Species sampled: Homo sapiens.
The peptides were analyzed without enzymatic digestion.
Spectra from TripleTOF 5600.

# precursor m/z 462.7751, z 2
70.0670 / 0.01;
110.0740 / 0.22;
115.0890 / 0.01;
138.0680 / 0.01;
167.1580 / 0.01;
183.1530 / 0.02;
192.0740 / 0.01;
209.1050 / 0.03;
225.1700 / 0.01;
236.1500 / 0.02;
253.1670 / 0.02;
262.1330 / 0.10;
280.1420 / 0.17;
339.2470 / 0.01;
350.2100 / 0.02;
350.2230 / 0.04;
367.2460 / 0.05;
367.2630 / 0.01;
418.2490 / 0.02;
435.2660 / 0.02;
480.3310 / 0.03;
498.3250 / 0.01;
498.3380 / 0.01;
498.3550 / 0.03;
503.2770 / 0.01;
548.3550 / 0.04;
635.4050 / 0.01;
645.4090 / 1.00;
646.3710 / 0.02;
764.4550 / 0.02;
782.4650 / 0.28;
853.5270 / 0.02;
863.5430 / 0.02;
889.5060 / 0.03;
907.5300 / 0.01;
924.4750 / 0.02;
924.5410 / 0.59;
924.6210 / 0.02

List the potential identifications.
- AAHPIRLF (confidence 99%)

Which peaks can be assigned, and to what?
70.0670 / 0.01 imm. P;
110.0740 / 0.22 imm. H;
115.0890 / 0.01 unknown;
138.0680 / 0.01 unknown;
167.1580 / 0.01 unknown;
183.1530 / 0.02 unknown;
192.0740 / 0.01 unknown;
209.1050 / 0.03 internal AH;
225.1700 / 0.01 unknown;
236.1500 / 0.02 unknown;
253.1670 / 0.02 unknown;
262.1330 / 0.10 b3-H2O;
280.1420 / 0.17 b3;
339.2470 / 0.01 unknown;
350.2100 / 0.02 unknown;
350.2230 / 0.04 unknown;
367.2460 / 0.05 internal PIR;
367.2630 / 0.01 unknown;
418.2490 / 0.02 y3-NH3;
435.2660 / 0.02 y3;
480.3310 / 0.03 internal PIRL;
498.3250 / 0.01 unknown;
498.3380 / 0.01 unknown;
498.3550 / 0.03 unknown;
503.2770 / 0.01 unknown;
548.3550 / 0.04 y4;
635.4050 / 0.01 unknown;
645.4090 / 1.00 y5;
646.3710 / 0.02 b6;
764.4550 / 0.02 unknown;
782.4650 / 0.28 y6;
853.5270 / 0.02 unknown;
863.5430 / 0.02 unknown;
889.5060 / 0.03 unknown;
907.5300 / 0.01 unknown;
924.4750 / 0.02 unknown;
924.5410 / 0.59 precursor;
924.6210 / 0.02 unknown